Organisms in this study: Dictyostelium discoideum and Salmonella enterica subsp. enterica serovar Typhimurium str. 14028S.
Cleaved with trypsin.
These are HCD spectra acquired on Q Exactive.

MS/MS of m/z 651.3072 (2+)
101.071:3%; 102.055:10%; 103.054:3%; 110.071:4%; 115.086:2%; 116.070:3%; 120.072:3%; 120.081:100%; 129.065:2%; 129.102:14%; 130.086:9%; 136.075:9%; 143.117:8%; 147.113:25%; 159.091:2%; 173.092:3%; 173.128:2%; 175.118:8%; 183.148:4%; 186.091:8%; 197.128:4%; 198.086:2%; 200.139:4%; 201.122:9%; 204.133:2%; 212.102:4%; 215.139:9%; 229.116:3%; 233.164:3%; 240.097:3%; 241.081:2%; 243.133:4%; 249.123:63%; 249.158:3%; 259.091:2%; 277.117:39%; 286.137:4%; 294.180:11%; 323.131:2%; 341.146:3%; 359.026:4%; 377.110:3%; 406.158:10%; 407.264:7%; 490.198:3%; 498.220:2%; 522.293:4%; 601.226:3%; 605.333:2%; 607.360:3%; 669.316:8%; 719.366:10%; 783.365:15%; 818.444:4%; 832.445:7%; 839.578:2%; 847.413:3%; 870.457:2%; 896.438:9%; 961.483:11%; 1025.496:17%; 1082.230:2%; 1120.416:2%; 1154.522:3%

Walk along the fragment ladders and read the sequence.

Precursor: m/z 651.3072; charge: 2+; neutral mass: 1300.600 Da.

The y ladder begins at 19.018 (water plus a proton) and is read from the C-terminus:
y1 147.113: +128.095 = K
y2 294.180: +147.067 = F
y3 407.264: +113.084 = L/I
y4 522.293: +115.029 = D
y5 669.316: +147.023 = M(+15.99)
y6 783.365: +114.049 = N
y7 896.438: +113.073 = L/I
y8 1025.496: +129.058 = E
y9 1154.522: +129.026 = E
Between the last y ion and the whole peptide (MH+): 147.09 = F

The b series is read from the N-terminus and starts from a proton (1.007):
b2 277.117: +276.110 = a gap consistent with E + F
b3 406.158: +129.041 = E

The matched sequence, FEELNM(ox)DLFK, has a theoretical mass of 1300.601 Da. The masses do not tell L from I, so that choice is not read from the ladders.

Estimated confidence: 0.99
Fragment assignments: immonium E (102.055), immonium F (120.081), y1-H2O+ (129.102), y1-NH3+ (130.086), y1+ (147.113), int(DL-CO) (201.122), int(EL-CO) (215.139), int(DL) (229.116), int(EE-H2O) (241.081), int(EL) (243.133), a2+ (249.123), int(EE) (259.091), b2+ (277.117), y2+ (294.180), int(NM(ox)D) (377.110), b3+ (406.158), y3+ (407.264), int(LNM(ox)D) (490.198), y4+ (522.293), y5+ (669.316), y6-CH4SO+ (719.366), y6+ (783.365), y7+ (896.438), y8+ (1025.496), y9+ (1154.522)